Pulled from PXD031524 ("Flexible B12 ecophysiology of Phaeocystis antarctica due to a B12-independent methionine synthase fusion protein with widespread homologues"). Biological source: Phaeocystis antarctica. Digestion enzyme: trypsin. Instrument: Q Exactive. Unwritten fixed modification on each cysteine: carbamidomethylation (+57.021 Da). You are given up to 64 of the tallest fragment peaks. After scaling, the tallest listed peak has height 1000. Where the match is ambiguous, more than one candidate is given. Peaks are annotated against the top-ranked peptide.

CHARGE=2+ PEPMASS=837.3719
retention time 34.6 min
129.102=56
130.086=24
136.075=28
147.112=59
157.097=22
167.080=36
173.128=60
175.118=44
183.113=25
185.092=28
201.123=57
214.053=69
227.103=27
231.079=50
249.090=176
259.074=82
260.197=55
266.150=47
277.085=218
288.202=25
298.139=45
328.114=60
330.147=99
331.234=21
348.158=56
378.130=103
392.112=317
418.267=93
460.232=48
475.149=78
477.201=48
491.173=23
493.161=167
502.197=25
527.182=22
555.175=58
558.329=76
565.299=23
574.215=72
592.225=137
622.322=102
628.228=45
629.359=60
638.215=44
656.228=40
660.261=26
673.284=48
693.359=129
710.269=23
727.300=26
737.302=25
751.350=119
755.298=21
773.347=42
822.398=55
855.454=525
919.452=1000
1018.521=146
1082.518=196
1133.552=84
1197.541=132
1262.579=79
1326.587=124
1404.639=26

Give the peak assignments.
147.112	y1 +K
260.197	y2 +L
331.234	y3 +A
418.267	y4 +S
565.299	y5 +M[Oxidation]
622.322	y6 +G
693.359	y7 +A
822.398	y8 +E
919.452	y9 +P
460.232	y9++
1082.518	y10 +Y
1197.541	y11 +D
1326.587	y12 +E
201.123	b2 +VT
348.158	b3 +M[Oxidation]
477.201	b4 +E
592.225	b5 +D
755.298	b6 +Y
129.102	y1-H2O
130.086	y1-NH3
629.359	y7-CH4SO
855.454	y9-CH4SO
1018.521	y10-CH4SO
1133.552	y11-CH4SO
183.113	b2-H2O
330.147	b3-H2O
574.215	b5-H2O
173.128	a2
727.300	a6
227.103	internal PE
231.079	internal TM[Oxidation]-H2O
249.090	internal TM[Oxidation]
259.074	internal M[Oxidation]E-H2O
277.085	internal M[Oxidation]E
298.139	internal PEA
378.130	internal TM[Oxidation]E
392.112	internal M[Oxidation]ED
493.161	internal TM[Oxidation]ED
502.197	internal PEAGM[Oxidation]
555.175	internal M[Oxidation]EDY
136.075	imm(Y)

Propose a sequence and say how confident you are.
VTM[Oxidation]EDYPEAGM[Oxidation]SALK (near certain, 99%)

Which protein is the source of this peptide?
Uncharacterized protein (PANT1444_LOCUS21128, A0A7S0I5H1), residues 83 to 97.

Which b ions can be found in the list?
b2, b3, b4, b5 and b6.

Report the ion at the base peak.
mz=919.452; ion=y9; description=the last 9 residues (PEAGMSALK), charge 1+

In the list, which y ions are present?
y1, y2, y3, y4, y5, y6, y7, y8, y9, y10, y11 and y12.